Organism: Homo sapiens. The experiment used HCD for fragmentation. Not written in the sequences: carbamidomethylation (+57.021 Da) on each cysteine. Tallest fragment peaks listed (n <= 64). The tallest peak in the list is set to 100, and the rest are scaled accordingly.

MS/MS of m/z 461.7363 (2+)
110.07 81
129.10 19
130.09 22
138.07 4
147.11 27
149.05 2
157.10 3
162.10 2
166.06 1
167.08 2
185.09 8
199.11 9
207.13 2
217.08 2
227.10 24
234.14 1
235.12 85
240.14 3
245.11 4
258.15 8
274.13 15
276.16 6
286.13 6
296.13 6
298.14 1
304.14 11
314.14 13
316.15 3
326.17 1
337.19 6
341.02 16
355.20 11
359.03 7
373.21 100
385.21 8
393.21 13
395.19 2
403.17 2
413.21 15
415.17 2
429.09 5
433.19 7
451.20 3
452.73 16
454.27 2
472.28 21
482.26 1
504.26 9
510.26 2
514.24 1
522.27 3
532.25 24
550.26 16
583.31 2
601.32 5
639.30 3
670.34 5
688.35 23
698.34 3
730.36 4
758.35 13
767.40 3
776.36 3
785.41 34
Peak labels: 147.11 (y1 +K) | 276.16 (y2 +E) | 373.21 (y3 +P) | 472.28 (y4 +V) | 601.32 (y5 +E) | 688.35 (y6 +S) | 785.41 (y7 +P) | 393.21 (y7^2+) | 235.12 (b2 +HP) | 451.20 (b4 +SE) | 550.26 (b5 +V) | 776.36 (b7 +PE) | 129.10 (y1-18) | 130.09 (y1-17) | 258.15 (y2-18) | 355.20 (y3-18) | 454.27 (y4-18) | 583.31 (y5-18) | 670.34 (y6-18) | 767.40 (y7-18) | 304.14 (b3-18) | 433.19 (b4-18) | 532.25 (b5-18) | 758.35 (b7-18) | 207.13 (a2) | 522.27 (a5) | 452.73 (parent-18^2+) | 157.10 (PS-28 internal) | 167.08 (PS-18 internal) | 185.09 (PS internal) | 199.11 (PE-28 internal) | 217.08 (SE internal) | 227.10 (PE internal) | 296.13 (PSE-18 internal) | 298.14 (SEV-18 internal) | 314.14 (PSE internal) | 316.15 (SEV internal) | 326.17 (EVP internal) | 413.21 (PSEV internal) | 510.26 (PSEVP internal) | 639.30 (PSEVPE internal) | 110.07 (Imm-H)
Leading candidate: HPSEVPEK
Conf.: almost certain, 99%
Chemical formula: C40H63N11O14
Mass error: +2.7 ppm
Bond coverage: 7 of 7
From protein: Zinc finger FYVE domain-containing protein 1 (ZFYVE1, Q9HBF4)
Location: 331-338
Neutral mass: 921.458 Da